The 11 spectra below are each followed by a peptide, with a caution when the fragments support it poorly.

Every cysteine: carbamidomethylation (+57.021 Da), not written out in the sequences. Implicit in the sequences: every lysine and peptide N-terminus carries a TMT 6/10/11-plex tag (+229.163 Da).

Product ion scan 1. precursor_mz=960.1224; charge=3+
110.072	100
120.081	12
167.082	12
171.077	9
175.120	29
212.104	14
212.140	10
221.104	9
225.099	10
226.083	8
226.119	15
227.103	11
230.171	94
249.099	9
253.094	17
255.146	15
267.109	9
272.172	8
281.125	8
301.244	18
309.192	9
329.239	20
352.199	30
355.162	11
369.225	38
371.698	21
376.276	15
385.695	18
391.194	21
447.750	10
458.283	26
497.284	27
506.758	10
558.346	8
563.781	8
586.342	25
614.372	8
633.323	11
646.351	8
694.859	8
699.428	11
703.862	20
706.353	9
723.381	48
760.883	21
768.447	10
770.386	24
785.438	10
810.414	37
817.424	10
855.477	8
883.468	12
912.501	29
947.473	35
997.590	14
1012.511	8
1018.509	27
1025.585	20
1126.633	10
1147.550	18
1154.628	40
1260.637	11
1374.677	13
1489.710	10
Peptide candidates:
1. VEQLS(ph)SGLEHDNLEAHSPEQPPR | 0.60
2. VEQLSS(ph)GLEHDNLEAHSPEQPPR | 0.35
Localization is not certain.
From protein: Pyridoxal-dependent decarboxylase domain-containing protein 1 (Pdxdc1, Q99K01)
Ion assignments (first sequence):
110.072	100	Imm-H
120.081	12	n/a
167.082	12	n/a
171.077	9	n/a
175.120	29	y1
212.104	14	n/a
212.140	10	n/a
221.104	9	n/a
225.099	10	HS internal
226.083	8	n/a
226.119	15	QP internal
227.103	11	PE internal
230.171	94	intact tag
249.099	9	EH-H2O internal
253.094	17	HD internal
255.146	15	y2-NH3
267.109	9	EH internal
272.172	8	y2
281.125	8	n/a
301.244	18	a1
309.192	9	n/a
329.239	20	b1
352.199	30	y3-NH3
355.162	11	PEQ internal
369.225	38	y3
371.698	21	n/a
376.276	15	n/a
385.695	18	n/a
391.194	21	n/a
447.750	10	n/a
458.283	26	b2
497.284	27	y4
506.758	10	n/a
558.346	8	a3
563.781	8	n/a
586.342	25	b3
614.372	8	n/a
633.323	11	n/a
646.351	8	b10-H3PO4++
694.859	8	n/a
699.428	11	b4
703.862	20	b11-H3PO4++
706.353	9	y6-NH3
723.381	48	y6
760.883	21	b12-H3PO4++
768.447	10	b5-H3PO4
770.386	24	n/a
785.438	10	n/a
810.414	37	y7
817.424	10	b13-H3PO4++
855.477	8	b6-H3PO4
883.468	12	n/a
912.501	29	b7-H3PO4
947.473	35	y8
997.590	14	n/a
1012.511	8	n/a
1018.509	27	y9
1025.585	20	b8-H3PO4
1126.633	10	n/a
1147.550	18	y10
1154.628	40	b9-H3PO4
1260.637	11	y11
1374.677	13	y12
1489.710	10	y13

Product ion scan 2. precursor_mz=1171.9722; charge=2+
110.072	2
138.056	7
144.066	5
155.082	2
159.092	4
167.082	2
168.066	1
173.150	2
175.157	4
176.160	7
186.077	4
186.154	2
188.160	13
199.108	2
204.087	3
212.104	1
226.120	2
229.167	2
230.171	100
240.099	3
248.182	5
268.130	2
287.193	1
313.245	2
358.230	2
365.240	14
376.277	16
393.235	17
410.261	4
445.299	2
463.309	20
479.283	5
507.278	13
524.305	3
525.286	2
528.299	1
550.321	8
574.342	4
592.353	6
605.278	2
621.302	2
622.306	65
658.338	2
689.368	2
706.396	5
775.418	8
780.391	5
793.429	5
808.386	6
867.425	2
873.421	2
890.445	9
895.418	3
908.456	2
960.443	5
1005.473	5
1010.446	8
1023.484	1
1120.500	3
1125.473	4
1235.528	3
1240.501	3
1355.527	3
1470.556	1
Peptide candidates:
1. YNDWSDDDDDS(ph)NESK | 0.99
From protein: Armadillo repeat-containing X-linked protein 3 (Armcx3, Q8BHS6)
Order not shown by the fragments: none
Ion assignments:
110.072	2	n/a
138.056	7	n/a
144.066	5	n/a
155.082	2	n/a
159.092	4	Imm-W
167.082	2	n/a
168.066	1	n/a
173.150	2	n/a
175.157	4	n/a
176.160	7	n/a
186.077	4	n/a
186.154	2	n/a
188.160	13	n/a
199.108	2	n/a
204.087	3	n/a
212.104	1	n/a
226.120	2	n/a
229.167	2	n/a
230.171	100	intact tag
240.099	3	n/a
248.182	5	n/a
268.130	2	n/a
287.193	1	n/a
313.245	2	n/a
358.230	2	n/a
365.240	14	a1
376.277	16	y1
393.235	17	b1
410.261	4	n/a
445.299	2	y2-H2O
463.309	20	y2
479.283	5	a2
507.278	13	b2
524.305	3	n/a
525.286	2	n/a
528.299	1	n/a
550.321	8	n/a
574.342	4	y3-H2O
592.353	6	y3
605.278	2	b3-NH3
621.302	2	n/a
622.306	65	b3
658.338	2	n/a
689.368	2	y4-NH3
706.396	5	y4
775.418	8	y5-H3PO4
780.391	5	a4
793.429	5	n/a
808.386	6	b4
867.425	2	a5
873.421	2	n/a
890.445	9	y6-H3PO4
895.418	3	b5
908.456	2	n/a
960.443	5	n/a
1005.473	5	y7-H3PO4
1010.446	8	b6
1023.484	1	n/a
1120.500	3	y8-H3PO4
1125.473	4	b7
1235.528	3	y9-H3PO4
1240.501	3	b8
1355.527	3	b9
1470.556	1	b10

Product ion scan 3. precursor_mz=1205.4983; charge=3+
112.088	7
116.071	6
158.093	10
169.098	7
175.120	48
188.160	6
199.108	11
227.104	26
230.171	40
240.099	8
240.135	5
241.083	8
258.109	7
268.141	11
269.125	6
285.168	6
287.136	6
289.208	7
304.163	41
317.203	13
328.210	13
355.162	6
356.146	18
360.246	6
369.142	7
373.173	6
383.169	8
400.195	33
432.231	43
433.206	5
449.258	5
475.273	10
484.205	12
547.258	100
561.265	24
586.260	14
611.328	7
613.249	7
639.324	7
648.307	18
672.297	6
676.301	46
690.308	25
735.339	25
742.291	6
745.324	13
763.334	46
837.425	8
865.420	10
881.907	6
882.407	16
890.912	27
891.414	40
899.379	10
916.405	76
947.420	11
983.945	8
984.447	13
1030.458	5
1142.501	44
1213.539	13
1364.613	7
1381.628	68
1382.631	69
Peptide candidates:
1. SDDESPSTS(ph)SGSSDADQRDPAAPEPEEQEER | 0.25
2. SDDESPSTSS(ph)GSSDADQRDPAAPEPEEQEER | 0.20
3. SDDESPST(ph)SSGSSDADQRDPAAPEPEEQEER | 0.15
4. SDDESPSTSSGS(ph)SDADQRDPAAPEPEEQEER | 0.15
Localization is not certain.
Ion assignments (first sequence):
112.088	7	Imm-R-NH3
116.071	6	n/a
158.093	10	y1-NH3
169.098	7	PA internal
175.120	48	y1
188.160	6	n/a
199.108	11	PE-CO internal
227.104	26	PE internal
230.171	40	intact tag
240.099	8	EQ-H2O internal
240.135	5	PAA internal
241.083	8	n/a
258.109	7	EQ internal
268.141	11	n/a
269.125	6	n/a
285.168	6	QR internal
287.136	6	y2-NH3
289.208	7	a1
304.163	41	y2
317.203	13	b1
328.210	13	n/a
355.162	6	DPAA internal
356.146	18	EPE internal
360.246	6	n/a
369.142	7	n/a
373.173	6	SPST internal
383.169	8	n/a
400.195	33	DQR internal
432.231	43	b2
433.206	5	y3
449.258	5	n/a
475.273	10	n/a
484.205	12	PEEQ internal
547.258	100	b3
561.265	24	y4
586.260	14	n/a
611.328	7	n/a
613.249	7	PEEQE internal
639.324	7	n/a
648.307	18	a4
672.297	6	y5-H2O
676.301	46	b4
690.308	25	y5
735.339	25	a5
742.291	6	PEEQEE internal
745.324	13	b5-H2O
763.334	46	b5
837.425	8	n/a
865.420	10	n/a
881.907	6	y15-H2O++
882.407	16	y15-NH3++
890.912	27	y15++
891.414	40	y15++ 13C
899.379	10	y7-NH3
916.405	76	y7
947.420	11	b7
983.945	8	y17++
984.447	13	y17++ 13C
1030.458	5	b8-H2O
1142.501	44	y9
1213.539	13	y10
1364.613	7	y12-NH3
1381.628	68	y12
1382.631	69	y12 13C

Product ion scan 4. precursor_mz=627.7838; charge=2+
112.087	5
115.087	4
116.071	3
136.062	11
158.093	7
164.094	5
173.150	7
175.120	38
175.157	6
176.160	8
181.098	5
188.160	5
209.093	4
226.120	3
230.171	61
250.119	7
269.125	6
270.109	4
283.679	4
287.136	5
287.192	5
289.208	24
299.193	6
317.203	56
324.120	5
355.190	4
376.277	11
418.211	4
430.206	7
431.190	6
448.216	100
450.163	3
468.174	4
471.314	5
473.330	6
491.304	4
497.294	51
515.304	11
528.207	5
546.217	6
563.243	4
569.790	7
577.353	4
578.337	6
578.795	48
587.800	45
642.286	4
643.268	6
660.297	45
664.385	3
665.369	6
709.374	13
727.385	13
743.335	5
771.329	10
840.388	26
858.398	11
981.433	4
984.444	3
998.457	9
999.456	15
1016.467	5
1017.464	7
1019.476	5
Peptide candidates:
1. SPT(ph)PDGSER | 0.98
From protein: YTH domain-containing protein 1 (Ythdc1, E9Q5K9)
Order not shown by the fragments: P2-T3, G6-E8
Ion assignments:
112.087	5	Imm-R-NH3
115.087	4	n/a
116.071	3	n/a
136.062	11	n/a
158.093	7	y1-NH3
164.094	5	n/a
173.150	7	n/a
175.120	38	y1
175.157	6	n/a
176.160	8	n/a
181.098	5	n/a
188.160	5	n/a
209.093	4	n/a
226.120	3	n/a
230.171	61	intact tag
250.119	7	n/a
269.125	6	n/a
270.109	4	PDG internal
283.679	4	n/a
287.136	5	y2-NH3
287.192	5	n/a
289.208	24	a1
299.193	6	n/a
317.203	56	b1
324.120	5	n/a
355.190	4	n/a
376.277	11	n/a
418.211	4	n/a
430.206	7	y4-H2O
431.190	6	y4-NH3
448.216	100	y4
450.163	3	n/a
468.174	4	n/a
471.314	5	n/a
473.330	6	n/a
491.304	4	n/a
497.294	51	b3-H3PO4
515.304	11	n/a
528.207	5	n/a
546.217	6	y5-NH3
563.243	4	y5
569.790	7	n/a
577.353	4	n/a
578.337	6	n/a
578.795	48	prec-H3PO4++
587.800	45	n/a
642.286	4	y6-H2O
643.268	6	y6-NH3
660.297	45	y6
664.385	3	n/a
665.369	6	n/a
709.374	13	b5-H3PO4
727.385	13	n/a
743.335	5	y7-H3PO4
771.329	10	n/a
840.388	26	y8-H3PO4
858.398	11	n/a
981.433	4	n/a
984.444	3	n/a
998.457	9	n/a
999.456	15	n/a
1016.467	5	n/a
1017.464	7	n/a
1019.476	5	n/a

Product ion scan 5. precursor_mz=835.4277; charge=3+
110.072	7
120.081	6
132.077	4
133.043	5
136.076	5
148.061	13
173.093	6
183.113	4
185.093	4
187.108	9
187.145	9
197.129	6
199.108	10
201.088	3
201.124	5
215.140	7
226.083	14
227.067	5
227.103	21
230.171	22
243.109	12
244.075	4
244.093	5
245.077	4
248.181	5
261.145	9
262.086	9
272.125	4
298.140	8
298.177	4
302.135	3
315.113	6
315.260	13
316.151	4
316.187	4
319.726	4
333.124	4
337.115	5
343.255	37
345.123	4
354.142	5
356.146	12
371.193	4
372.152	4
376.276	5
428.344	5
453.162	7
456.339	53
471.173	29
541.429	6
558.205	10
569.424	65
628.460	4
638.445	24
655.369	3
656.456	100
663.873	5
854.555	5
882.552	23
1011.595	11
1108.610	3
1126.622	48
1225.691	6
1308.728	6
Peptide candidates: unassigned

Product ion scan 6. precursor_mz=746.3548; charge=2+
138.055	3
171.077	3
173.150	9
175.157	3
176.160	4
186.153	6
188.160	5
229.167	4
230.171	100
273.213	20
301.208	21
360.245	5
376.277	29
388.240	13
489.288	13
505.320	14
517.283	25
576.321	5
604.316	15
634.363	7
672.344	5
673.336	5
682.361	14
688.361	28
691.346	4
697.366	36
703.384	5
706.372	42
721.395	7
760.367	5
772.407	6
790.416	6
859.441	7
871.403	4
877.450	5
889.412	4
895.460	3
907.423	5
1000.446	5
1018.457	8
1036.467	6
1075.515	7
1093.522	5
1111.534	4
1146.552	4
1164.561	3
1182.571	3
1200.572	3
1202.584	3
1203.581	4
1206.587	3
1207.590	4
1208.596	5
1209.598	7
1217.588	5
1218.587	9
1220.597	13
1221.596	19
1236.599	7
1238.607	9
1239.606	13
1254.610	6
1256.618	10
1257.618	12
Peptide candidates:
1. ASESSS(ph)EEK | 0.60
2. ASESS(ph)SEEK | 0.40
Localization is not certain.
From protein: Protein SON (Son, Q9QX47)
Ion assignments (first sequence):
138.055	3	n/a
171.077	3	n/a
173.150	9	n/a
175.157	3	n/a
176.160	4	n/a
186.153	6	n/a
188.160	5	n/a
229.167	4	n/a
230.171	100	intact tag
273.213	20	a1
301.208	21	b1
360.245	5	a2
376.277	29	y1
388.240	13	b2
489.288	13	a3
505.320	14	y2
517.283	25	b3
576.321	5	a4
604.316	15	b4
634.363	7	y3
672.344	5	n/a
673.336	5	b5-H2O
682.361	14	n/a
688.361	28	n/a
691.346	4	b5
697.366	36	prec-H3PO4++
703.384	5	y4-H3PO4
706.372	42	n/a
721.395	7	n/a
760.367	5	b6-H3PO4
772.407	6	n/a
790.416	6	y5-H3PO4
859.441	7	n/a
871.403	4	n/a
877.450	5	y6-H3PO4
889.412	4	b7-H3PO4
895.460	3	n/a
907.423	5	n/a
1000.446	5	n/a
1018.457	8	b8-H3PO4
1036.467	6	n/a
1075.515	7	n/a
1093.522	5	y8-H3PO4
1111.534	4	n/a
1146.552	4	n/a
1164.561	3	n/a
1182.571	3	n/a
1200.572	3	n/a
1202.584	3	n/a
1203.581	4	n/a
1206.587	3	n/a
1207.590	4	n/a
1208.596	5	n/a
1209.598	7	n/a
1217.588	5	n/a
1218.587	9	n/a
1220.597	13	n/a
1221.596	19	n/a
1236.599	7	n/a
1238.607	9	n/a
1239.606	13	n/a
1254.610	6	n/a
1256.618	10	n/a
1257.618	12	n/a

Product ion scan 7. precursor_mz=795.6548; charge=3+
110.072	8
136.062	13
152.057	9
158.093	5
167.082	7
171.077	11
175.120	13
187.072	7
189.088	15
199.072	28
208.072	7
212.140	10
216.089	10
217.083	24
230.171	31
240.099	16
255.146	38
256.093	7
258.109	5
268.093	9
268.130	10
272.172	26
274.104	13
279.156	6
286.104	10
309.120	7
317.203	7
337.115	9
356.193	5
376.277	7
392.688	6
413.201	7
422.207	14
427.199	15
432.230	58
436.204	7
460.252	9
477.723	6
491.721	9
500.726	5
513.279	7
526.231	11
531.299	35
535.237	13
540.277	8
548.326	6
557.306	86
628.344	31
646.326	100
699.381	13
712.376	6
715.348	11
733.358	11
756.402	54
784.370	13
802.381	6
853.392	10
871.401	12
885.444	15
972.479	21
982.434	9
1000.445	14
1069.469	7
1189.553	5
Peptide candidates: no confident match

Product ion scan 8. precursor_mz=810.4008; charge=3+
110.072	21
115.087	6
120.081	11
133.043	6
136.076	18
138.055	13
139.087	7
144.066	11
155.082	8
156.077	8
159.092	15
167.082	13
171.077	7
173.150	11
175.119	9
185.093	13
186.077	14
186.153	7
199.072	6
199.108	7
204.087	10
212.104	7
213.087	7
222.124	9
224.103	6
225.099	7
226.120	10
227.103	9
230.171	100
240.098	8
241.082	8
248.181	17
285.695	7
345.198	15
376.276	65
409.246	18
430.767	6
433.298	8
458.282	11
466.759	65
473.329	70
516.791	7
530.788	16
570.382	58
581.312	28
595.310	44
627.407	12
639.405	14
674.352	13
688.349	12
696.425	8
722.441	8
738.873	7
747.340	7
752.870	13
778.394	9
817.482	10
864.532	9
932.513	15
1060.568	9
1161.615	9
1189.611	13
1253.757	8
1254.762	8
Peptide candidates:
1. DKDDQEWESTS(ph)PPK | 0.90
From protein: Death-associated protein 1 (Dap, Q91XC8)
Order not shown by the fragments: K2-D3, S9-S11
Ion assignments:
110.072	21	n/a
115.087	6	n/a
120.081	11	n/a
133.043	6	n/a
136.076	18	n/a
138.055	13	n/a
139.087	7	n/a
144.066	11	n/a
155.082	8	n/a
156.077	8	n/a
159.092	15	Imm-W
167.082	13	n/a
171.077	7	n/a
173.150	11	n/a
175.119	9	n/a
185.093	13	n/a
186.077	14	n/a
186.153	7	n/a
199.072	6	n/a
199.108	7	n/a
204.087	10	n/a
212.104	7	n/a
213.087	7	n/a
222.124	9	n/a
224.103	6	n/a
225.099	7	n/a
226.120	10	n/a
227.103	9	n/a
230.171	100	intact tag
240.098	8	n/a
241.082	8	n/a
248.181	17	n/a
285.695	7	y3++
345.198	15	b1
376.276	65	y1
409.246	18	b3++
430.767	6	n/a
433.298	8	n/a
458.282	11	n/a
466.759	65	b4++
473.329	70	y2
516.791	7	n/a
530.788	16	b5++
570.382	58	y3
581.312	28	n/a
595.310	44	b6++
627.407	12	n/a
639.405	14	y4-H3PO4
674.352	13	n/a
688.349	12	b7++
696.425	8	n/a
722.441	8	n/a
738.873	7	n/a
747.340	7	n/a
752.870	13	b8++
778.394	9	n/a
817.482	10	b3
864.532	9	n/a
932.513	15	b4
1060.568	9	b5
1161.615	9	a6
1189.611	13	b6
1253.757	8	n/a
1254.762	8	n/a

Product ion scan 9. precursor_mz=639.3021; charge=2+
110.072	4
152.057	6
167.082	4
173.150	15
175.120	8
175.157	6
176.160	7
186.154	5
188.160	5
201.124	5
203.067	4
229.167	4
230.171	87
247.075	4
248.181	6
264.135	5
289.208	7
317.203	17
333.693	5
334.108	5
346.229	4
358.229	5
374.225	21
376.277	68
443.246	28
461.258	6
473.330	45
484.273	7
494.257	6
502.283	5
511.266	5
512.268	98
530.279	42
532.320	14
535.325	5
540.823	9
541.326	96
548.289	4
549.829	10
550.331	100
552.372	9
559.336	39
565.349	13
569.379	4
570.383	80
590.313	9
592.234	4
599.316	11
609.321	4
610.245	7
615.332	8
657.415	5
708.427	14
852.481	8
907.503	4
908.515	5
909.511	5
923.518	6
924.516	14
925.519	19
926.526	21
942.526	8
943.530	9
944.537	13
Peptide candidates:
1. SGS(ph)S(ph)PPK | 0.99
From protein: Serine/arginine repetitive matrix protein 2 (Srrm2, Q8BTI8)
Order not shown by the fragments: none
Ion assignments:
110.072	4	n/a
152.057	6	n/a
167.082	4	n/a
173.150	15	n/a
175.120	8	n/a
175.157	6	n/a
176.160	7	n/a
186.154	5	n/a
188.160	5	n/a
201.124	5	n/a
203.067	4	n/a
229.167	4	n/a
230.171	87	intact tag
247.075	4	n/a
248.181	6	n/a
264.135	5	n/a
289.208	7	a1
317.203	17	b1
333.693	5	n/a
334.108	5	n/a
346.229	4	a2
358.229	5	n/a
374.225	21	b2
376.277	68	y1
443.246	28	b3-H3PO4
461.258	6	n/a
473.330	45	y2
484.273	7	n/a
494.257	6	n/a
502.283	5	n/a
511.266	5	n/a
512.268	98	n/a
530.279	42	n/a
532.320	14	n/a
535.325	5	n/a
540.823	9	n/a
541.326	96	n/a
548.289	4	n/a
549.829	10	n/a
550.331	100	n/a
552.372	9	y3-H2O
559.336	39	n/a
565.349	13	n/a
569.379	4	n/a
570.383	80	y3
590.313	9	prec-H3PO4++
592.234	4	n/a
599.316	11	n/a
609.321	4	n/a
610.245	7	b4-H3PO4
615.332	8	n/a
657.415	5	n/a
708.427	14	n/a
852.481	8	n/a
907.503	4	n/a
908.515	5	n/a
909.511	5	n/a
923.518	6	n/a
924.516	14	n/a
925.519	19	n/a
926.526	21	n/a
942.526	8	n/a
943.530	9	n/a
944.537	13	n/a

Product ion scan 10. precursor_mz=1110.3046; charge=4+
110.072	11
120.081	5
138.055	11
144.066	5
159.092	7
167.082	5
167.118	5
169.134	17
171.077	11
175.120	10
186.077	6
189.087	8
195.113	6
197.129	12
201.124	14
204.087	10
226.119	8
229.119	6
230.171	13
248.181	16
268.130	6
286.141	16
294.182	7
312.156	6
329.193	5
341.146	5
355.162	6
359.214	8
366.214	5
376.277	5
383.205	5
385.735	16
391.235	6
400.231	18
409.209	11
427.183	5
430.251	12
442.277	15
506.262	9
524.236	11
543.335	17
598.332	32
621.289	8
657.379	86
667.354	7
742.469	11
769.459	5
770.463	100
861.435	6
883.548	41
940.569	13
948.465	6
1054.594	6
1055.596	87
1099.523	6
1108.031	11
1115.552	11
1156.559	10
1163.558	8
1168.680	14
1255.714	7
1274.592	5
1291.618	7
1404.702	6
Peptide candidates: no peptide assigned

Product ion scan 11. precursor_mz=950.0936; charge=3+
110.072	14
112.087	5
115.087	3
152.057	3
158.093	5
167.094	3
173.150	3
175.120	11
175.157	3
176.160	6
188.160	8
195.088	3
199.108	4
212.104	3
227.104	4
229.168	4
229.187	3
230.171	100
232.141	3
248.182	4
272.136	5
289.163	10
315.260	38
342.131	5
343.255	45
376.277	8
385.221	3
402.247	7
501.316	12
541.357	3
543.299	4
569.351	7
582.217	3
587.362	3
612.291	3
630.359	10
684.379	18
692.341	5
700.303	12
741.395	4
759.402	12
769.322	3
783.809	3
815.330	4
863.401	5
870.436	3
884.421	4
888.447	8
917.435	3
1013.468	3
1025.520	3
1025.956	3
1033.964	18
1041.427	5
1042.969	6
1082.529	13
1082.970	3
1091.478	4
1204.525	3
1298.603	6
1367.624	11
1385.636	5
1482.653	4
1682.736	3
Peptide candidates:
1. LPEN(deam)GGNRAEDS(ph)SEGHEEEVLGGR | 0.90
From protein: Receptor-type tyrosine-protein phosphatase-like N (Ptprn, Q60673)
Order not shown by the fragments: P2-E3, G6-D11, S13-E14, G15-H16
Ion assignments:
110.072	14	Imm-H
112.087	5	Imm-R-NH3
115.087	3	n/a
152.057	3	n/a
158.093	5	y1-NH3
167.094	3	GH-CO internal
173.150	3	n/a
175.120	11	y1
175.157	3	n/a
176.160	6	n/a
188.160	8	n/a
195.088	3	GH internal
199.108	4	PE-CO internal
212.104	3	n/a
227.104	4	PE internal
229.168	4	n/a
229.187	3	n/a
230.171	100	intact tag
232.141	3	y2
248.182	4	n/a
272.136	5	y3-NH3
289.163	10	y3
315.260	38	a1
342.131	5	PEN(deam) internal
343.255	45	b1
376.277	8	n/a
385.221	3	y4-NH3
402.247	7	y4
501.316	12	y5
541.357	3	a3
543.299	4	n/a
569.351	7	b3
582.217	3	n/a
587.362	3	n/a
612.291	3	n/a
630.359	10	y6
684.379	18	b4
692.341	5	b11++
700.303	12	n/a
741.395	4	b5
759.402	12	y7
769.322	3	n/a
783.809	3	n/a
815.330	4	n/a
863.401	5	b15-H3PO4++
870.436	3	y8-H2O
884.421	4	n/a
888.447	8	y8
917.435	3	prec-H3PO4+++
1013.468	3	n/a
1025.520	3	n/a
1025.956	3	n/a
1033.964	18	y20-H3PO4++
1041.427	5	n/a
1042.969	6	n/a
1082.529	13	y10
1082.970	3	n/a
1091.478	4	y21-H3PO4++
1204.525	3	y23-H3PO4++
1298.603	6	y12
1367.624	11	y13-H3PO4
1385.636	5	n/a
1482.653	4	y14-H3PO4
1682.736	3	y16-H3PO4

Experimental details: The origin of the sample is Mus musculus. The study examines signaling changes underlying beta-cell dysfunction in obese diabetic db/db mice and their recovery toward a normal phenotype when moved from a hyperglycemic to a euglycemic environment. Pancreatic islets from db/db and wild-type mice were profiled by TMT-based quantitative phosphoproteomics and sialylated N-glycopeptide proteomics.